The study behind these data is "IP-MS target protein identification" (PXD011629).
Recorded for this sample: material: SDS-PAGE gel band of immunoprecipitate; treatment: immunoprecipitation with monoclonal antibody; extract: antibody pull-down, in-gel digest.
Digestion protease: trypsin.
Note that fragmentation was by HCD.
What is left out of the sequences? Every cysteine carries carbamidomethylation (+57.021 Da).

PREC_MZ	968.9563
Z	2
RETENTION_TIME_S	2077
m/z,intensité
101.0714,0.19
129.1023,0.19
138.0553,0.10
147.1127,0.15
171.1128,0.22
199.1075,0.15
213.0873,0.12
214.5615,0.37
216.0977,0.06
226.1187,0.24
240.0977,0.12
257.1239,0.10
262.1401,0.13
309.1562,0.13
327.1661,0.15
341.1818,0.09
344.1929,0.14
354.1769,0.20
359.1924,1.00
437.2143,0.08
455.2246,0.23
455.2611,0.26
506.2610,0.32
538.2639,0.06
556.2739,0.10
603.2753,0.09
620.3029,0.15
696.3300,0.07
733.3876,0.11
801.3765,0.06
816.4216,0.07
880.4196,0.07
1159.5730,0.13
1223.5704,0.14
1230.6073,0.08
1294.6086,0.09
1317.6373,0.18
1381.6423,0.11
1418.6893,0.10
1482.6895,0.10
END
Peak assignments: 101.07 Imm-Q; 129.10 y1-H2O; 147.11 y1; 171.11 a2; 199.11 b2; 213.09 internal-PD; 216.10 internal-SQ; 226.12 internal-PQ; 257.12 internal-QQ; 262.14 y2; 309.16 b3-H2O; 327.17 b3; 341.18 y3-H2O; 354.18 internal-PQQ; 359.19 y3; 437.21 b4-H2O; 455.22 b4; 506.26 y4; 538.26 b5-H2O; 556.27 b5; 603.28 y5-NH3; 620.30 y5; 696.33 b7-H2O; 733.39 y6; 801.38 b8; 816.42 y7-CH4SO; 880.42 y7; 1159.57 y10-CH4SO; 1223.57 y10; 1230.61 y11-CH4SO; 1294.61 y11; 1317.64 y12-CH4SO; 1381.64 y12; 1418.69 y13-CH4SO; 1482.69 y13
Proposed peptide: TPQQTSASQQM(ox)LNFPDK (prob. 99%)
Elemental formula: C81H129N23O30S
Calculated monoisotopic mass: 1935.8996 Da
Precursor error: -0.8 ppm
Cleavages seen: 14 of 16
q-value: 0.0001
Organism: Homo sapiens
Neutral mass: 1935.898 Da
Order taken from the database: T1-P2